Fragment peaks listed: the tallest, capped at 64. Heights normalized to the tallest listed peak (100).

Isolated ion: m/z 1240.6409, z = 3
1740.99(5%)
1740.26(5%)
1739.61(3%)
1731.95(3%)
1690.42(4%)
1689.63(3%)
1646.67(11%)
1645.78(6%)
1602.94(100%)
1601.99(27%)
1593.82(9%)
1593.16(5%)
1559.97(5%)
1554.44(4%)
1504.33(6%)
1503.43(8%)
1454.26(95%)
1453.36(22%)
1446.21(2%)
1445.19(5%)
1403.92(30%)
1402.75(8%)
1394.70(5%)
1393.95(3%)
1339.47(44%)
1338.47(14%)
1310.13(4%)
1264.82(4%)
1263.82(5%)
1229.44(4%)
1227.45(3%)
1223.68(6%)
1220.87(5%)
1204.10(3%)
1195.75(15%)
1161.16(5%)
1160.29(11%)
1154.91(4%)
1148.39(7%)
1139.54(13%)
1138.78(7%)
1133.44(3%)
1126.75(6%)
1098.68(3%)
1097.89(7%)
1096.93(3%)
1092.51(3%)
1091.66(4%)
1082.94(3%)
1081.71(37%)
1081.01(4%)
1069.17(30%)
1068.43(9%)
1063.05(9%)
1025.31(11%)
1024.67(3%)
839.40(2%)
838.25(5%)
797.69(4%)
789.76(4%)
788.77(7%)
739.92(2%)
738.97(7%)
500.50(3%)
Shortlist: unidentified

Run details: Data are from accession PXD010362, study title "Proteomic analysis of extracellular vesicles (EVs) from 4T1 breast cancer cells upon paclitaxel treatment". The biological source of the sample is Mus musculus. The sample: strain: 4T1; material: extracellular vesicles; treatment: vehicle (cremophor); time: 72 h; medium: EV-depleted medium with 5% FBS. The instrument used was LTQ Orbitrap Elite. MS2 resolution: low (0.5 m/z tolerance).